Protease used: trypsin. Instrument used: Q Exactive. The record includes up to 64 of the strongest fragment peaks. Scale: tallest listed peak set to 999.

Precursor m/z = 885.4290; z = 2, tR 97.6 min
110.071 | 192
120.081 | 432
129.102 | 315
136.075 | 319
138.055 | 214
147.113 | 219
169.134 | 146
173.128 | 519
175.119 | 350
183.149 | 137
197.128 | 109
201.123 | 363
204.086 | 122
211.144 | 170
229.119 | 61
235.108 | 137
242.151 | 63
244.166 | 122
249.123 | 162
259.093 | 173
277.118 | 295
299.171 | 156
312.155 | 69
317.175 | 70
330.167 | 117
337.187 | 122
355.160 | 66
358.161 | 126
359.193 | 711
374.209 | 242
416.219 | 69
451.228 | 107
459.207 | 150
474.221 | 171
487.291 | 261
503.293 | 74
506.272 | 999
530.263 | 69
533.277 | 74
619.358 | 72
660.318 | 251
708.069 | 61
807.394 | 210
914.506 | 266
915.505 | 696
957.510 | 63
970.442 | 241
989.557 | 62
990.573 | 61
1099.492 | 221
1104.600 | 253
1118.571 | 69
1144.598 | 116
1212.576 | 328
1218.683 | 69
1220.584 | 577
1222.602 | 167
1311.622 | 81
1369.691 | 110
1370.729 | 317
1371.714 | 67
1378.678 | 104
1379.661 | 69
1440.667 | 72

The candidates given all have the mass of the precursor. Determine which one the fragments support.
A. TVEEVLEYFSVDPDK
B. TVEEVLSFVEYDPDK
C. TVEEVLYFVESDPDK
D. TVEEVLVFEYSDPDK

Candidate A: TVEEVLEYFSVDPDK. Number of matched b and y ions: 13 for A, 10 for B, 10 for C and 10 for D.

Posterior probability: 0.99
Ions assigned: 359.193 is y3, 173.128 is a2, 120.081 is imm(F), 201.123 is b2, 1212.576 is y10, 136.075 is imm(Y), 129.102 is y1-H2O, 660.318 is y6, 970.442 is y8, 1099.492 is y9, 147.113 is y1, 807.394 is y7, 474.221 is y4, 459.207 is b4, 358.161 is internal VEE, 330.167 is b3, 1311.622 is y11, 1440.667 is y12, 312.155 is b3-H2O